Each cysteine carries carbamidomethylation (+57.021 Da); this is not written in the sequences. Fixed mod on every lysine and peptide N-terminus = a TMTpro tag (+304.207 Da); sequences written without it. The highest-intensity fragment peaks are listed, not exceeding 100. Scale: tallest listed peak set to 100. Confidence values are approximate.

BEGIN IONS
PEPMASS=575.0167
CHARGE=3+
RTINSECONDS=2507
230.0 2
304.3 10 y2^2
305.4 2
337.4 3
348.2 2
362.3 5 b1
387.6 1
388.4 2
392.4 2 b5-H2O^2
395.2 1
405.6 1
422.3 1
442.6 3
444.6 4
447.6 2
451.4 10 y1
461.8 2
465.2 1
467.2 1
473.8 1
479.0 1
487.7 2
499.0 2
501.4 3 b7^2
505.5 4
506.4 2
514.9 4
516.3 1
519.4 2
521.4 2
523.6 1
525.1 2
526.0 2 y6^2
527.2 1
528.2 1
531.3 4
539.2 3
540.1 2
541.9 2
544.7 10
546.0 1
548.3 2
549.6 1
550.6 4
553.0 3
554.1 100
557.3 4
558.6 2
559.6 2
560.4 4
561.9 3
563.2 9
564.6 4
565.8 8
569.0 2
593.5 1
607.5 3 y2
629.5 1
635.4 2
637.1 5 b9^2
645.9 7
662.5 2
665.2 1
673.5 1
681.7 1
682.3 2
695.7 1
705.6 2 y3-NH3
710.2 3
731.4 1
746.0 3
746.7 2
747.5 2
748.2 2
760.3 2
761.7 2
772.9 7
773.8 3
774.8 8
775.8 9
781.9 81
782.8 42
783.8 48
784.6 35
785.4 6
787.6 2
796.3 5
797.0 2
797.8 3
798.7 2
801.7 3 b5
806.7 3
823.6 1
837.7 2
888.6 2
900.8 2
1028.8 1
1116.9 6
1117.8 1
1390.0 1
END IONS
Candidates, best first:
1. GPLTQVTDRK (0.90)
Theoretical neutral mass: 1722.0285 Da
Precursor mass error: -0.1 ppm
Backbone bonds with an ion: 6 of 9
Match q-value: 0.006
Protein match: Bifunctional polynucleotide phosphatase/kinase (PNKP, Q96T60)
Taxon: Homo sapiens
Order not fixed by the main ion series: P2-T4, V6-T7

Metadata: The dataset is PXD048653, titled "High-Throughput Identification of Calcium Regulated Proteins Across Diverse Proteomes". The specimen is from Homo sapiens. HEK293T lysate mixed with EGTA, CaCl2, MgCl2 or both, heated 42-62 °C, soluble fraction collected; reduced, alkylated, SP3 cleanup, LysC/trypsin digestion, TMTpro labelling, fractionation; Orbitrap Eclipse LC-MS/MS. Experimental condition: strain: HEK293T; material: cell lysate, soluble fraction after heating; treatment: thermal gradient 42-62 °C (PISA). Protease: trypsin. For these measurements the instrument was Orbitrap Eclipse and fragmentation was done by CID. Low-resolution MS/MS; allow 0.5 m/z on fragment masses.